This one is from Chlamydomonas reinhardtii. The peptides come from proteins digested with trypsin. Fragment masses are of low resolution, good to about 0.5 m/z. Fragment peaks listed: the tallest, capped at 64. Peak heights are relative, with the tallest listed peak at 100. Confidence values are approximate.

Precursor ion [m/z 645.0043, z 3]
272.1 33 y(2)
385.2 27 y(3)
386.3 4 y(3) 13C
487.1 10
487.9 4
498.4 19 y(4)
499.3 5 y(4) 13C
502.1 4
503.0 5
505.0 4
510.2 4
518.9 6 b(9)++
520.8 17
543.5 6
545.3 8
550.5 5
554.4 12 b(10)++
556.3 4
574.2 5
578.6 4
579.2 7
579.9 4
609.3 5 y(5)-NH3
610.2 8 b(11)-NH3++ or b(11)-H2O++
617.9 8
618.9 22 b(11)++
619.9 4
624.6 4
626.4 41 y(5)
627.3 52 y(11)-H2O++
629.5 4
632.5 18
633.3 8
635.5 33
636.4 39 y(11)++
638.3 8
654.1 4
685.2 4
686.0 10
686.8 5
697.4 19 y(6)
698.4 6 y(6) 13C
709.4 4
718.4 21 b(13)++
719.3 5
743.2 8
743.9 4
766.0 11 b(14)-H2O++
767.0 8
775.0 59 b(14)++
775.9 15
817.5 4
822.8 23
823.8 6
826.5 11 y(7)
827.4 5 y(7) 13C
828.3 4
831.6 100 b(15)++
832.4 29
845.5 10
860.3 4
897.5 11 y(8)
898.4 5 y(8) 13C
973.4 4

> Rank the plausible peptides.
TLVHNPENMAEAQLLPR (prob. 0.99)